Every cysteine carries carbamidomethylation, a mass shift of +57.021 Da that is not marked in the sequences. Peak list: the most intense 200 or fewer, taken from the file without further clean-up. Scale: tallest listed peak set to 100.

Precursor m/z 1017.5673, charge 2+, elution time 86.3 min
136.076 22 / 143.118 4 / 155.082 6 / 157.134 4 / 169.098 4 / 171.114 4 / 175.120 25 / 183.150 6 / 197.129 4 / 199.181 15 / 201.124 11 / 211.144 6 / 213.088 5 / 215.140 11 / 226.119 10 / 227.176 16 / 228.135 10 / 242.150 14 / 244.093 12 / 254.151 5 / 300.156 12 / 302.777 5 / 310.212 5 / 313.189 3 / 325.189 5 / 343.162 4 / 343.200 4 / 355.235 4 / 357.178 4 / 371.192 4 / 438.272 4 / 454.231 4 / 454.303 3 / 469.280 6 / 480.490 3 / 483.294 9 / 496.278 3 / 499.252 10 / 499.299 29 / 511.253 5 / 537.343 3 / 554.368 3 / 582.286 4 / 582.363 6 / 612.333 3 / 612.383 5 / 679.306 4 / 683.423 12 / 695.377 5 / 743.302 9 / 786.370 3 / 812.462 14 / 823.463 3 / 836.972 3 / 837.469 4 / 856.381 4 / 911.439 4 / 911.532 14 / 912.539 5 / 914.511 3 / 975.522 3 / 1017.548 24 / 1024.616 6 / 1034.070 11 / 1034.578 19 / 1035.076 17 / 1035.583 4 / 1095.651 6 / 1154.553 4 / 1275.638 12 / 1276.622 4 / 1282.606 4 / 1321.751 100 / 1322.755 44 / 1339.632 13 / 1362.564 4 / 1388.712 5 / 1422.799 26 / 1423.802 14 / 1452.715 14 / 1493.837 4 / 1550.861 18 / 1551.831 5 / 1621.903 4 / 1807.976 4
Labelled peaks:
175.120	y1
183.150	internal LP-CO
199.181	a2
211.144	internal LP
213.088	internal PD
226.119	internal PQ
227.176	b2
228.135	internal QV
244.093	internal DAG
300.156	internal LAD
325.189	internal PQV
371.192	internal LADA
438.272	internal LPQV
499.299	y4
612.333	b7
612.383	y5
683.423	y6
695.377	b8-H2O
812.462	y7
1321.751	y12
1322.755	y12 isotope
1422.799	y13
1423.802	y13 isotope
1493.837	y14
1550.861	y15
1621.903	y16
1807.976	y18
Candidate peptides:
1. ILADAGATPDALIEALPQVR (99%)
Share of listed intensity explained: 52%; Bonds covered: 11 of 19; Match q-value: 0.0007; Observed mass: 2033.120 Da; Residues whose order the peaks leave open: A3-D4, P9-I13, P17-V19

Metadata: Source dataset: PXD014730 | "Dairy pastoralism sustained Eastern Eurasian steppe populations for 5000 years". Experimental condition: organism: Homo sapiens (ancient); material: dental calculus; extract: demineralized, SP3 protein extraction. Protease used: trypsin. Instrument = Q Exactive.